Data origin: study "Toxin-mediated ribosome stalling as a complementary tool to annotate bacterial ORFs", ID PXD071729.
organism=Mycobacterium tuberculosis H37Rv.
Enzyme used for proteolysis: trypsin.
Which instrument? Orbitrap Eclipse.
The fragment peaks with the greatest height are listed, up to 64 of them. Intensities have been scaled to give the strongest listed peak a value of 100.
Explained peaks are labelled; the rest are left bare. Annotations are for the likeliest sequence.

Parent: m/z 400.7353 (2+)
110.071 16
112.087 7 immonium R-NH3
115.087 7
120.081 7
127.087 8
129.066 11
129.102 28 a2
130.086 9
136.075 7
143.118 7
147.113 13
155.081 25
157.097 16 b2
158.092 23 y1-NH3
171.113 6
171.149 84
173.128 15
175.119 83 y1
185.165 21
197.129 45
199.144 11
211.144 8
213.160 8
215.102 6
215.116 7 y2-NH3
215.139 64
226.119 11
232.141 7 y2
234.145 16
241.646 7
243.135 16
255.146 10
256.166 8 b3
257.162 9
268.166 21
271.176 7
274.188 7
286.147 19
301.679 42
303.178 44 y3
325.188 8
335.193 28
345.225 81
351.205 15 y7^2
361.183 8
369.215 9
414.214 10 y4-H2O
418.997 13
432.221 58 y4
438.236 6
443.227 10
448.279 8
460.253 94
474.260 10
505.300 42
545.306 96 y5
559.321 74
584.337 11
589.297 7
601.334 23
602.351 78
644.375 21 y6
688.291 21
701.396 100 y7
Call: VGVLEAGR - 0.99
Elemental formula: C34H61N11O11 | Calculated monoisotopic mass: 799.4552 Da | Mass error: +1.1 ppm | Backbone bonds with an ion: 7 of 7 | Protein match: Cholesterol oxidase (choD, P9WMV9) | Species: Mycobacterium tuberculosis | Precursor neutral mass: 799.456 Da | Residues whose order the peaks leave open: none
Looks chimeric with: VVPGLTSK, charge 2, m/z 400.75; its peaks: 147.113 [y1], 199.144 [b2], 234.145 [y2], 335.193 [y3], 448.279 [y4], 505.300 [y5], 602.351 [y6]